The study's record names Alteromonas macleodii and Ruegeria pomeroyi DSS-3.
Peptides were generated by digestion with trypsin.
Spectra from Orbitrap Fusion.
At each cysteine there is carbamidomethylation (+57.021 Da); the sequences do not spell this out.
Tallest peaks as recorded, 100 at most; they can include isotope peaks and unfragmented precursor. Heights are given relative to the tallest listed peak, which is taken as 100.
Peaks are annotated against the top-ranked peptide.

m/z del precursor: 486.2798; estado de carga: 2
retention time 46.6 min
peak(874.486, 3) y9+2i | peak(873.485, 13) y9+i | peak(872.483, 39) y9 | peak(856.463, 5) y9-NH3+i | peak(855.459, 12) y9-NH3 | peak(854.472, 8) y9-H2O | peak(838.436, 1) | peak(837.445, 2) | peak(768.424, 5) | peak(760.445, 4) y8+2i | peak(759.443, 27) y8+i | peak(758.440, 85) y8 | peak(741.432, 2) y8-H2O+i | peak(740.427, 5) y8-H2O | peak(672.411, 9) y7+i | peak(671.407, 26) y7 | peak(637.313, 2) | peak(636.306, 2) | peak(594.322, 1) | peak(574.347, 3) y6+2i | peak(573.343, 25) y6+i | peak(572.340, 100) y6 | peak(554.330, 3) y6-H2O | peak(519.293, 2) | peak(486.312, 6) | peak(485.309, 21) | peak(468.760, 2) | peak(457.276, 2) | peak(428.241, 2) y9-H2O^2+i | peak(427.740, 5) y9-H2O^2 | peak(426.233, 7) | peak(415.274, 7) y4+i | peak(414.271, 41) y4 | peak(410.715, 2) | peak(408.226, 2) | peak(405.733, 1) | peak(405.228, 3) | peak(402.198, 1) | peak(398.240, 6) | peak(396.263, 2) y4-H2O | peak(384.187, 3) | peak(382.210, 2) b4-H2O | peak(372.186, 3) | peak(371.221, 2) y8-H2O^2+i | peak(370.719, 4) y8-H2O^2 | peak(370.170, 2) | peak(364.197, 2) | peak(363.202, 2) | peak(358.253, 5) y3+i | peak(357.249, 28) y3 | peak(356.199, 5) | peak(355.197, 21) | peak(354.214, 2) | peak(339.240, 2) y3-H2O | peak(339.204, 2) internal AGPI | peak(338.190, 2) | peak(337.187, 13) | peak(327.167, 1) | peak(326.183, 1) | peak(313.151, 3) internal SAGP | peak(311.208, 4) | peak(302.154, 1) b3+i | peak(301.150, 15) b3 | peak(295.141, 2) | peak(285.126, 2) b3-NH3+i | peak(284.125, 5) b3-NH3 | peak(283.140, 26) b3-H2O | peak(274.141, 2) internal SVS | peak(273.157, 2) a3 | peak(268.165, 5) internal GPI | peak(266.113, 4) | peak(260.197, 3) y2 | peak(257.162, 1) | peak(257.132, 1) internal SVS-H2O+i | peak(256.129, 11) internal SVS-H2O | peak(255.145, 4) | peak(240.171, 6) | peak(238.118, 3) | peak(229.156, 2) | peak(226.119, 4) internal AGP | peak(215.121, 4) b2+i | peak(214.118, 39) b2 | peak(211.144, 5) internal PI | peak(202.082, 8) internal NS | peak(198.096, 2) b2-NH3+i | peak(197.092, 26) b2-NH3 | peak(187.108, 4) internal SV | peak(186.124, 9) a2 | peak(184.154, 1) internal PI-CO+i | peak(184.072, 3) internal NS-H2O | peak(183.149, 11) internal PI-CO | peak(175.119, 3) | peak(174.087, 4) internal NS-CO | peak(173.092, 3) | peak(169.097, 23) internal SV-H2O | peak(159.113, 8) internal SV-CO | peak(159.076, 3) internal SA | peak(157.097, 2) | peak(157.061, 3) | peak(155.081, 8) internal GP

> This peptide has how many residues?
It contains 10 residues.

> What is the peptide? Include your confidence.
VNSVSAGPIK
Probability: 99%

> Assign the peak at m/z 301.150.
That's b3 at m/z 301.150, in other words the first 3 residues (VNS), charge 1+.

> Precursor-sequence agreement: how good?
The calculated m/z equals 486.2796; accordingly, the error equals +0.3 ppm.

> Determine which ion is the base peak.
At m/z 572.340 the ion is y6, which denotes the last 6 residues (SAGPIK), charge 1+.